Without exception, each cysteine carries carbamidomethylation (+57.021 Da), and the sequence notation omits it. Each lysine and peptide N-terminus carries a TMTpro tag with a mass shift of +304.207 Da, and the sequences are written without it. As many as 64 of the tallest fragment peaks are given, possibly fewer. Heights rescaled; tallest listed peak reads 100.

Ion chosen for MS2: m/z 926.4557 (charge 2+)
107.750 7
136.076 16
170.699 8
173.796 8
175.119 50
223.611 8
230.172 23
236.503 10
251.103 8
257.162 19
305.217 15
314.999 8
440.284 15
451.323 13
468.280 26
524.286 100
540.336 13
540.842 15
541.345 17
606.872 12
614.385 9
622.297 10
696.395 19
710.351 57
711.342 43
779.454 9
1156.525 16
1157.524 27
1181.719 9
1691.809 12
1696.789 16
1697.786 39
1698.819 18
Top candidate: YLDTTEDADSYVR - 0.90
Modified residues: only the fixed ones; Chemical formula: C74[13C]7H123N17[15N]2O30; Calculated monoisotopic mass: 1850.8859 Da; Mass error: +5.9 ppm; Bonds covered: 5 of 12; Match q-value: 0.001; Organism: Mus musculus; Stretches of unproven order: L2-D3, T4-D7, A8-D9, S10-V12
Peak annotations:
175.119: y1
524.286: y4
710.351: y6
1156.525: y10
468.280: b1
696.395: b3
257.162: y2-NH3
440.284: a1
251.103: internal SY
136.076: Y immonium
305.217: tag ion

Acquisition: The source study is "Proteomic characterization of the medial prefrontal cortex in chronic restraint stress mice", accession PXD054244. Sample: Mus musculus. Sample conditions: material: medial prefrontal cortex. Digestion enzyme: trypsin. MS used: Orbitrap Fusion Lumos.